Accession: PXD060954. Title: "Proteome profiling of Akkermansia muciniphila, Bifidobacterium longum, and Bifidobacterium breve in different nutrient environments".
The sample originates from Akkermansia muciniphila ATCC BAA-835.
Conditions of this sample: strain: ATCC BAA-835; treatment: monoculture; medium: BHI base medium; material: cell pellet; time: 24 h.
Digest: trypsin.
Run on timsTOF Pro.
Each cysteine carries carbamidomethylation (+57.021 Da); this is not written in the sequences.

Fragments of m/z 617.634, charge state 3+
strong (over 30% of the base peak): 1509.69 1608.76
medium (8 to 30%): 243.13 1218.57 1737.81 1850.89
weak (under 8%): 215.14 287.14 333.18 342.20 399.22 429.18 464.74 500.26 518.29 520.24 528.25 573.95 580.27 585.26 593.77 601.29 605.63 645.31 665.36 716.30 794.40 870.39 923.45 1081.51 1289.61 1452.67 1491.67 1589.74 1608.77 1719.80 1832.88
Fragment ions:
518.29,y(4)
665.36,y(5)
333.18,y(5)²⁺
794.40,y(6)
923.45,y(7)
1081.51,y(9)
1218.57,y(10)
1289.61,y(11)
645.31,y(11)²⁺
1452.67,y(12)
1509.69,y(13)
1608.77,y(14)
1737.81,y(15)
243.13,b(2)
342.20,b(3)
399.22,b(4)
464.74,b(9)²⁺
593.77,b(11)²⁺
287.14,y(2)-NH3
601.29,y(10)-NH3²⁺
1491.67,y(13)-H2O
1719.80,y(15)-H2O
520.24,b(10)-H2O²⁺
215.14,a(2)
1850.89,precursor
429.18,int GYAH
Likeliest peptide: LEVGYAHGTEEFTLER
Posterior probability: 99%
Mods: none; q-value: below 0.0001; Protein's organism: Akkermansia muciniphila; Observed mass: 1849.880 Da; Residues the ladder does not order: G8-T9, T13-R16